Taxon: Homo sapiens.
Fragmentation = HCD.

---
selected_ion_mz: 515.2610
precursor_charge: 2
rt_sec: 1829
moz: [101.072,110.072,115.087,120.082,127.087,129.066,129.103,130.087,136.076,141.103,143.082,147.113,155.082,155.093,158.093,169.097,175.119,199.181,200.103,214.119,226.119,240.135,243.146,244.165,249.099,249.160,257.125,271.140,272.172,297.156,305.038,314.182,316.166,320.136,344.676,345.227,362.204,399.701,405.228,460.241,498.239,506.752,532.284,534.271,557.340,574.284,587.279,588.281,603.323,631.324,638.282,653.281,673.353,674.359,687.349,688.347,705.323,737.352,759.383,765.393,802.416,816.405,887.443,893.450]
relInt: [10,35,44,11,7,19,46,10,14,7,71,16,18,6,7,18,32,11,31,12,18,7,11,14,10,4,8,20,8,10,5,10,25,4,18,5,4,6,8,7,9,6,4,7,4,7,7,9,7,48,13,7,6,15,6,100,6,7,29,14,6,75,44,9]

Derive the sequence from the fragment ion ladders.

The precursor at m/z 515.2610 with charge 2+ has a neutral mass of 1028.507 Da.

The y-ion series, read from the C-terminus, with a start of 19.018 (water plus a proton):
y1 175.119: +156.101 = R
y3 405.228: +230.109 = tentatively E + T, or M + V, order unknown
y4 534.271: +129.043 = E
y5 631.324: +97.053 = P
y6 688.347: +57.023 = G
y7 759.383: +71.036 = A
y8 816.405: +57.022 = G
y9 887.443: +71.038 = A
Subtracting the last y ion from MH+: 142.07 = a gap consistent with A + A

b ladder, starting at 1.007 for a proton, read from the N-terminus:
b2 143.082: +142.075 = a gap consistent with A + A
b3 214.119: +71.037 = A
b4 271.140: +57.021 = G

Sequence with mass gaps: (142.075 Da)AGAGPE(230.109 Da)R.

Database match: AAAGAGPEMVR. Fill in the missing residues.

AA accounts for the 142.075 gap (calc. 142.074).
MV accounts for the 230.109 gap (calc. 230.109).
Whole peptide: calculated 1028.507 Da, measured 1028.507.

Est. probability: 99%
Peak assignments: int(AG-CO) 101.072, a2 115.087, int(GP-CO) 127.087, int(AG) 129.066, b2 143.082, int(GP) 155.082, y1-NH3 158.093, y1 175.119, int(AAG) 200.103, b3 214.119, int(AGP) 226.119, a4 243.146, int(AGAG) 257.125, b4 271.140, y5²⁺ 316.166, y6²⁺ 344.676, y8-H2O²⁺ 399.701, y3 405.228, precursor-NH3²⁺ 506.752, y4 534.271, y5 631.324, y6 688.347, y7 759.383, y8 816.405, y9 887.443